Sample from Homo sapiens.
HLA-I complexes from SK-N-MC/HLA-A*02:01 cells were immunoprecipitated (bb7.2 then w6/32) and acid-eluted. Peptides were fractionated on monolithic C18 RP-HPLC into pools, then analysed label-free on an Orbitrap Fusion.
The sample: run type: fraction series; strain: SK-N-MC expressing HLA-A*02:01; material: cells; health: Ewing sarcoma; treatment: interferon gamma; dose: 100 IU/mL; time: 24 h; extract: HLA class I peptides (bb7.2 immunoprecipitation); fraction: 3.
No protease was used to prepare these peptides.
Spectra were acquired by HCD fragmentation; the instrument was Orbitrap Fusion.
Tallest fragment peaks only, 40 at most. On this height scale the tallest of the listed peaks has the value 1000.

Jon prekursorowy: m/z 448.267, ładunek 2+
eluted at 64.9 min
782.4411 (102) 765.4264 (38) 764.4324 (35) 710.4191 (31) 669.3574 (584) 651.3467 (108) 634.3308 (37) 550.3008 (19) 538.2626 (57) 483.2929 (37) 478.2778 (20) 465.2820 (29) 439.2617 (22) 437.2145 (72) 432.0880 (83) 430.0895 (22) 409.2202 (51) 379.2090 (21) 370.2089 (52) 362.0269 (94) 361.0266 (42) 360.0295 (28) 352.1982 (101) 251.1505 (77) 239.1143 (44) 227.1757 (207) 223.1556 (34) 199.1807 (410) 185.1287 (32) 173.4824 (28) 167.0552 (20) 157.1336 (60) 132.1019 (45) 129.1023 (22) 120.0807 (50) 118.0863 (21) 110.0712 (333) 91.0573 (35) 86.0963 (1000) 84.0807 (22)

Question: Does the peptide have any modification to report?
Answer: The answer is no.

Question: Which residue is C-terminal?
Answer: Residue: leucine or isoleucine (L/I).

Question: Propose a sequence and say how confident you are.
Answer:
* LLGELHTL: 0.98

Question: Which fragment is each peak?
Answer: 86.0963 (immonium L/I), 110.0712 (immonium H), 132.1019 (y(1)), 199.1807 (a(2)), 223.1556 (int(LH-CO)), 227.1757 (b(2)), 239.1143 (int(HT)), 251.1505 (int(LH)), 352.1982 (y(3)-H2O), 370.2089 (y(3)), 437.2145 (int(GELH)), 439.2617 (prec-H2O^2+), 465.2820 (y(4)-H2O), 483.2929 (y(4)), 651.3467 (y(6)-H2O), 669.3574 (y(6)), 764.4324 (b(7)), 782.4411 (y(7))

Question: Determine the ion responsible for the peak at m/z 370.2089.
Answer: The ion y(3) gives the peak at m/z 370.2089; it corresponds to the last 3 residues (HTL), charge 1+.